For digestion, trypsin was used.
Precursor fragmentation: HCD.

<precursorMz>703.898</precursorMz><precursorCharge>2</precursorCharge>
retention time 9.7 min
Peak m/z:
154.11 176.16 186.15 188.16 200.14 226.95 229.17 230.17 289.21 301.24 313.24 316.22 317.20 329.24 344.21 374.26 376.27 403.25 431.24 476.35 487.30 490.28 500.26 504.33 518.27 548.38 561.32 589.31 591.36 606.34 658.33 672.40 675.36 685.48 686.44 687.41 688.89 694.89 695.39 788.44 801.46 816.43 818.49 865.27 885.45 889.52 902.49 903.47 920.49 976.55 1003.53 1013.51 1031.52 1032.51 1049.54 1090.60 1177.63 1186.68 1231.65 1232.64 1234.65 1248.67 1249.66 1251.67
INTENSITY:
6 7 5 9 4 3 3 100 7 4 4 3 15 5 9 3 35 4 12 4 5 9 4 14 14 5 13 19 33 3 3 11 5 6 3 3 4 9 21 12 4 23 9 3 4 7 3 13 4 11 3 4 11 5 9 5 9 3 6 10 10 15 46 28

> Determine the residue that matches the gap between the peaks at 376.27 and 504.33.
Gap of 128.06 observed, consistent with residue mass 128.06 for glutamine (Q).

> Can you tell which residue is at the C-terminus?
Lysine, K.

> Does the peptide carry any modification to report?
Modified: yes (a TMT 6/10/11-plex tag on the N-terminus and a TMT 6/10/11-plex tag on K9).

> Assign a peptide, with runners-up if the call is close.
(+229.16)-SNSANISQK(+229.16), 0.99

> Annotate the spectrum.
{"376.27": "y1", "504.33": "y2", "591.36": "y3", "818.49": "y5", "889.52": "y6", "976.55": "y7", "1090.60": "y8", "317.20": "b1", "431.24": "b2", "518.27": "b3", "589.31": "b4", "816.43": "b6", "903.47": "b7", "1031.52": "b8", "487.30": "y2-NH3", "686.44": "y4-H2O", "344.21": "y4-NH3^2+", "801.46": "y5-NH3", "500.26": "b3-H2O", "885.45": "b7-H2O", "1013.51": "b8-H2O", "289.21": "a1", "403.25": "a2", "490.28": "a3", "561.32": "a4", "788.44": "a6", "1003.53": "a8", "694.89": "prec-H2O^2+", "695.39": "prec-NH3^2+", "230.17": "intact tag"}

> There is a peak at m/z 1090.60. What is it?
The signal at m/z 1090.60 corresponds to y8, namely the last 8 residues (NSANISQK), charge 1+.

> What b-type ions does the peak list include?
b1, b2, b3, b4, b6, b7 and b8.

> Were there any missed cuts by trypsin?
No.

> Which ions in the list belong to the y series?
y1, y2, y3, y5, y6, y7 and y8.